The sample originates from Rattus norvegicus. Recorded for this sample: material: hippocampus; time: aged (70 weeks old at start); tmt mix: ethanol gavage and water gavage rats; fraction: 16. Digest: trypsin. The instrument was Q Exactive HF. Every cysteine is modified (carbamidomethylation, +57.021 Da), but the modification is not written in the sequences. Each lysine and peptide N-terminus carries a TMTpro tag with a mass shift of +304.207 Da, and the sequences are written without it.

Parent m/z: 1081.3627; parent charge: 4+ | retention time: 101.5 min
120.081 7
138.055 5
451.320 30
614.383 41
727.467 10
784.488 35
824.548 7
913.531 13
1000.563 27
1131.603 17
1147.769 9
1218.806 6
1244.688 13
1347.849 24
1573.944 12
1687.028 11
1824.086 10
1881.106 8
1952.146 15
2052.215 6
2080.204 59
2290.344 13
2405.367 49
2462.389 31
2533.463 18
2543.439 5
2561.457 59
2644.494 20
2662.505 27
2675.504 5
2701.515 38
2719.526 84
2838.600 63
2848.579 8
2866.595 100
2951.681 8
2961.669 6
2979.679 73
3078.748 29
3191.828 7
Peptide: SKPIIAEPEIHGAQPLDGVTGFLVLMSEGLYK (confident)
Molecular formula: C180[13C]21H324N40[15N]6O55S
Calculated monoisotopic mass: 4321.4218 Da
Matched intensity: 99%
Protein match: TGF-beta activated kinase 1/MAP3K7 binding protein 1 (Tab1, A0A0U1RRU5)
Residues: 314-345
Species: Rattus norvegicus
Measured neutral mass: 4321.422 Da
Matched peaks: 451.320 (y(1)+ +K) | 614.383 (y(2)+ +Y) | 727.467 (y(3)+ +L) | 784.488 (y(4)+ +G) | 913.531 (y(5)+ +E) | 1000.563 (y(6)+ +S) | 1131.603 (y(7)+ +M) | 1244.688 (y(8)+ +L) | 824.548 (b(2)+ +SK) | 1147.769 (b(5)+ +PII) | 1218.806 (b(6)+ +A) | 1347.849 (b(7)+ +E) | 1573.944 (b(9)+ +PE) | 1687.028 (b(10)+ +I) | 1824.086 (b(11)+ +H) | 1881.106 (b(12)+ +G) | 1952.146 (b(13)+ +A) | 2080.204 (b(14)+ +Q) | 2290.344 (b(16)+ +PL) | 2405.367 (b(17)+ +D) | 2462.389 (b(18)+ +G) | 2561.457 (b(19)+ +V) | 2662.505 (b(20)+ +T) | 2719.526 (b(21)+ +G) | 2866.595 (b(22)+ +F) | 2979.679 (b(23)+ +L) | 3078.748 (b(24)+ +V) | 3191.828 (b(25)+ +L) | 2543.439 (b(19)-H2O+) | 2644.494 (b(20)-H2O+) | 2701.515 (b(21)-H2O+) | 2848.579 (b(22)-H2O+) | 2961.669 (b(23)-H2O+) | 2052.215 (a(14)+) | 2533.463 (a(19)+) | 2838.600 (a(22)+) | 2951.681 (a(23)+) | 120.081 (immonium F)